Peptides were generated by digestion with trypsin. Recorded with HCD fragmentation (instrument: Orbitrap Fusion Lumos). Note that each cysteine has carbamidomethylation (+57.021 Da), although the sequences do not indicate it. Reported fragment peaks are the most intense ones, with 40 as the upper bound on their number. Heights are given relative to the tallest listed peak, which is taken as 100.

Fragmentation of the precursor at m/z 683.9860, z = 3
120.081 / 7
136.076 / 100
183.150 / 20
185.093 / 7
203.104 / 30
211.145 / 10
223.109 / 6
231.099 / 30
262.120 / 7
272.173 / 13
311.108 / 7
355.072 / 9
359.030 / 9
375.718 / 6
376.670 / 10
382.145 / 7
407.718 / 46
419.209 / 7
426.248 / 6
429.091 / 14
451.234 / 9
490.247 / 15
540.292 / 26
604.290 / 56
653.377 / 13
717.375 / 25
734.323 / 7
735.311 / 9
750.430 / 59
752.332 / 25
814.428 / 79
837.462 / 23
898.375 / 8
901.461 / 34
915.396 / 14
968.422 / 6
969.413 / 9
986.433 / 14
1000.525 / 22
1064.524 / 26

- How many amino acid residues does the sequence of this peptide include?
  Length: 17 residues.

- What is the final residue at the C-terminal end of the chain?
  Residue: arginine (R).

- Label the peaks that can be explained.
  m/z 272.173: y2
m/z 419.209: y3
m/z 490.247: y4
m/z 604.290: y5
m/z 717.375: y6
m/z 814.428: y7
m/z 407.718: y7^2
m/z 901.461: y8
m/z 451.234: y8^2
m/z 1064.524: y9
m/z 231.099: b2
m/z 752.332: b6
m/z 915.396: b7
m/z 986.433: b8
m/z 426.248: y4-CH4SO
m/z 540.292: y5-CH4SO
m/z 653.377: y6-CH4SO
m/z 750.430: y7-CH4SO
m/z 375.718: y7-CH4SO^2
m/z 837.462: y8-CH4SO
m/z 1000.525: y9-CH4SO
m/z 734.323: b6-H2O
m/z 735.311: b6-NH3
m/z 898.375: b7-NH3
m/z 968.422: b8-H2O
m/z 969.413: b8-NH3
m/z 203.104: a2
m/z 183.150: internal PL-CO
m/z 185.093: internal SP
m/z 211.145: internal PL
m/z 262.120: internal FN
m/z 311.108: internal M(ox)Y
m/z 382.145: internal M(ox)YA
m/z 120.081: F immonium
m/z 136.076: Y immonium

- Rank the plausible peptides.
  TEFNLM(ox)YAYSPLNAM(ox)PR
Reliability: 0.99
Close rivals: n/a

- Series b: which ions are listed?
  b2, b6, b7 and b8.

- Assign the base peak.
  Assignment for m/z 136.076: Y immonium, i.e. the immonium ion of tyrosine.

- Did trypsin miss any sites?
  No.

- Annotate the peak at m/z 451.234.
  m/z: 451.234 | Ion: y8^2 | Description: the last 8 residues (SPLNAMPR), charge 2+